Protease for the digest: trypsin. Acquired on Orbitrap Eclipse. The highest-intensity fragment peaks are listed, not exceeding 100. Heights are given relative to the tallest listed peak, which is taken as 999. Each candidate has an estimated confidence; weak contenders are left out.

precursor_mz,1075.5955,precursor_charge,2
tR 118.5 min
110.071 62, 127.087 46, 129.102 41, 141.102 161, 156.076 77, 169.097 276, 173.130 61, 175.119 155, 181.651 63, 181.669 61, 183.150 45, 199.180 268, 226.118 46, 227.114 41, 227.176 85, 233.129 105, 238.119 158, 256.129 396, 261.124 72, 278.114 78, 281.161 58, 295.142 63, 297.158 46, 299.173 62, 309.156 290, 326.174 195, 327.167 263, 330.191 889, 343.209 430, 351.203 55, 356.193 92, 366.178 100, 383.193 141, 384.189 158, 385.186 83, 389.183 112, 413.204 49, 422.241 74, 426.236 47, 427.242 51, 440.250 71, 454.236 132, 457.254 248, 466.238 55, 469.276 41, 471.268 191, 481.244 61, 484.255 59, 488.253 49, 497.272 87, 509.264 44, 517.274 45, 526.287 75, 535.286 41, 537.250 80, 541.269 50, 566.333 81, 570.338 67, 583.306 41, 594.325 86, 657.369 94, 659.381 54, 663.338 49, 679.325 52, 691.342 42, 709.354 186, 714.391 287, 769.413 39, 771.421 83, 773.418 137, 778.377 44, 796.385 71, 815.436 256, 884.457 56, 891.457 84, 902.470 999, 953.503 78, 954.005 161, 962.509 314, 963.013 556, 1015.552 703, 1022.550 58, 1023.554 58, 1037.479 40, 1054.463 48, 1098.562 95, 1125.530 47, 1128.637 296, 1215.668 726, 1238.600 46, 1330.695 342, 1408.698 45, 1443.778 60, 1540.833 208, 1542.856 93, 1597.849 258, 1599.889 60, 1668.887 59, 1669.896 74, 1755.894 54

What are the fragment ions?
902.470 = y9, 1215.668 = y12, 1015.552 = y10, 963.013 = y20²⁺+i, 343.209 = y3, 256.129 = PAS internal, 1330.695 = y13, 962.509 = y20²⁺, 1128.637 = y11, 714.391 = y7, 169.097 = PA internal, 199.180 = a2, 327.167 = PASA internal, 1597.849 = y16, 815.436 = y8, 1540.833 = y15, 471.268 = y4, 954.005 = y20-NH3²⁺, 141.102 = PA-CO internal, 238.119 = PAS-H2O internal, 384.189 = PASAG internal, 175.119 = y1, 383.193 = GPLD internal, 454.236 = y4-NH3, 657.369 = y6, 227.176 = b2, 953.503 = y20-H2O²⁺, 526.287 = PLDSL internal, 1669.896 = y17+i, 570.338 = y5, 1443.778 = y14, 1668.887 = y17, 1023.554 = b11+i, 1022.550 = b11, 884.457 = y9-H2O, 413.204 = PLDS internal, 226.118 = QP internal, 297.158 = QPA internal

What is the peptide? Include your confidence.
IIPASAGPLDSLISTGSVQPAR
Certainty: confident, 99%

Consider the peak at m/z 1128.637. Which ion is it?
The identity of the m/z 1128.637 peak is y11: the last 11 residues (LISTGSVQPAR), charge 1+.